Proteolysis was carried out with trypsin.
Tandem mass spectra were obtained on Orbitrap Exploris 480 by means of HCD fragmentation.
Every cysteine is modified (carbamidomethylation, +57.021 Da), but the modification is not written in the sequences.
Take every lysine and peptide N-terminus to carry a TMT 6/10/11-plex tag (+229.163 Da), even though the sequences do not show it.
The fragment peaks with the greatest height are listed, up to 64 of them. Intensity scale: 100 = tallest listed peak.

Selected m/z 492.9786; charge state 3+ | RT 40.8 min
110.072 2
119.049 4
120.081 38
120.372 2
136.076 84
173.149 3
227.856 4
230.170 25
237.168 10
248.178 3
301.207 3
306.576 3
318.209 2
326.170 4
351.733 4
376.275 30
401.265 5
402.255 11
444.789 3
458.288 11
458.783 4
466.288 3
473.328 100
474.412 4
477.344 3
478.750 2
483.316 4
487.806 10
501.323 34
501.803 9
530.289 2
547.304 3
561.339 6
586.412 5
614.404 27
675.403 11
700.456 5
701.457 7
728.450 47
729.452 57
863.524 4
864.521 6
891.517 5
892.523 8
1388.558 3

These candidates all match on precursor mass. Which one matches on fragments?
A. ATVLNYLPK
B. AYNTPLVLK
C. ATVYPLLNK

A

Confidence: high, 99%
Peaks accounted for:
  376.275 y1 +K
  473.328 y2 +P
  237.168 y2++
  586.412 y3 +L
  863.524 y5 +NY
  301.207 b1 +A
  402.255 b2 +T
  501.323 b3 +V
  614.404 b4 +L
  728.450 b5 +N
  891.517 b6 +Y
  483.316 b3-H2O
  700.456 a5
  136.076 immonium Y
  230.170 tag ion